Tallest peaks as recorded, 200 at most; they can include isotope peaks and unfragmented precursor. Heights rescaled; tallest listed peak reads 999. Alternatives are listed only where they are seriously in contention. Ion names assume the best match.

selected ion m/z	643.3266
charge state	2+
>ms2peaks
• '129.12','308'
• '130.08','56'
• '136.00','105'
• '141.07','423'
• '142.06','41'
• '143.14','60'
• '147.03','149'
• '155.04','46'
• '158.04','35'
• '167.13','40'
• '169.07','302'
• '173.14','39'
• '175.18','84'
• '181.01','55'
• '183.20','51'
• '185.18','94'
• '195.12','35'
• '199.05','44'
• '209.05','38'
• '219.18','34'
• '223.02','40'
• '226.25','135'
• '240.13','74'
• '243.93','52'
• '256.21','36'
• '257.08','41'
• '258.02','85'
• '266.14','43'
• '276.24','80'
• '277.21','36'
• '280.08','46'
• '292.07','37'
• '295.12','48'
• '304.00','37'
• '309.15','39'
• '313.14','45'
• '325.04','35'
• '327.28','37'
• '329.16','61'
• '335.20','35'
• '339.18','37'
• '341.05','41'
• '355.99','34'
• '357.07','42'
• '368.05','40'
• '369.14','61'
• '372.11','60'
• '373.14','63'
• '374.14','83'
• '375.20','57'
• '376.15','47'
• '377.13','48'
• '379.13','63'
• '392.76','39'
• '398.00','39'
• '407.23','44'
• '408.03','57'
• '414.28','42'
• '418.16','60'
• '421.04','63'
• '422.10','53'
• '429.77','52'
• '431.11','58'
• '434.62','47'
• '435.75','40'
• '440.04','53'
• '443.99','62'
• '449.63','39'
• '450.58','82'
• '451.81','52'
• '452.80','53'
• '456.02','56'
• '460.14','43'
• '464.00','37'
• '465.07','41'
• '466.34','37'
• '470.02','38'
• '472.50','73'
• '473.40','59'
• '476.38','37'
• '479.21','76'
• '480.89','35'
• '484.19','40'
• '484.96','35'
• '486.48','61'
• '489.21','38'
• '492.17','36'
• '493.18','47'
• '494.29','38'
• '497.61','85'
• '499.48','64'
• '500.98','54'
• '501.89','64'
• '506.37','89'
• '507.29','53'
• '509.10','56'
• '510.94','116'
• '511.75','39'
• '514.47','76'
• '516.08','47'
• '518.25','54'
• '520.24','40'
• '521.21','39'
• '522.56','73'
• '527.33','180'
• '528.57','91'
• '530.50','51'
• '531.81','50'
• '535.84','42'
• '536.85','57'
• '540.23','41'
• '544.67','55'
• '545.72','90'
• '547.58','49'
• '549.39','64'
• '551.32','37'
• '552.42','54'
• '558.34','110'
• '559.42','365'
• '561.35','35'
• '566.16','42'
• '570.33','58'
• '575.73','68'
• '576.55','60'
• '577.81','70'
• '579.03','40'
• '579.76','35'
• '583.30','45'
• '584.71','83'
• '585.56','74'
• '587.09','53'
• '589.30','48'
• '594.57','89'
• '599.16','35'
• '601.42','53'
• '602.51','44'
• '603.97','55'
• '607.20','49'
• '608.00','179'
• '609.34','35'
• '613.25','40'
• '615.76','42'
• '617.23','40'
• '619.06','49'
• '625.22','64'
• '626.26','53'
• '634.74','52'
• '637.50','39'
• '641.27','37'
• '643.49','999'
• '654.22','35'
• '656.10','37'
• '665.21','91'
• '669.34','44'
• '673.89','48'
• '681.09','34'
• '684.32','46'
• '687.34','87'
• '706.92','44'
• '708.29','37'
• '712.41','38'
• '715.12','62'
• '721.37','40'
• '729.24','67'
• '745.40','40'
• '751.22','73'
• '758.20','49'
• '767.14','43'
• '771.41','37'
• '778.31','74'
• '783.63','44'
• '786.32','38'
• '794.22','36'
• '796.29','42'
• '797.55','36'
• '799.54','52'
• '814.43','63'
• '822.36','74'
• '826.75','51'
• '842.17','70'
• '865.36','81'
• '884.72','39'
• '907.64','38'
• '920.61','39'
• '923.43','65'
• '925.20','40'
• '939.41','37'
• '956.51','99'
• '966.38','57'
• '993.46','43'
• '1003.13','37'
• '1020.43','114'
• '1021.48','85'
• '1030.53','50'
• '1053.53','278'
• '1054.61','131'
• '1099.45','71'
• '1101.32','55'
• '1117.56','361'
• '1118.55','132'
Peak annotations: y1 +K = 147.03; y2 +E = 276.24; y4 +AI = 460.14; y5 +M[Oxidation] = 607.20; y7 +GS = 751.22; y8 +A = 822.36; y9 +T = 923.43; y10 +P = 1020.43; y11 +P = 1117.56; y11++ = 559.42; y12++ +P = 608.00; b2 +AP = 169.07; b3 +P = 266.14; y1-H2O = 129.12; a2 = 141.07; y10 isotope = 1021.48; y11 isotope = 1118.55
Match: APPPTAGSM[Oxidation]AIEK - 99%
Mods: oxidation on M9
Formula: C55H92N14O19S
Calculated monoisotopic mass: 1284.6384 Da
Precursor mass error: +0.2 ppm
Matched intensity: 21%
Bonds covered: 10 of 12
Protein: Small subunit processome component 20 homolog (Utp20, Q5XG71)
Protein's organism: Mus musculus
Neutral mass: 1284.639 Da

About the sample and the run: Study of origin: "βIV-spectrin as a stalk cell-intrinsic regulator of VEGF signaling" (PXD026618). The sample under study is from Mus musculus. Experimental condition: material: endothelial cells. Measured on Orbitrap Fusion Lumos. Expect fragment mass errors of up to 0.5 m/z.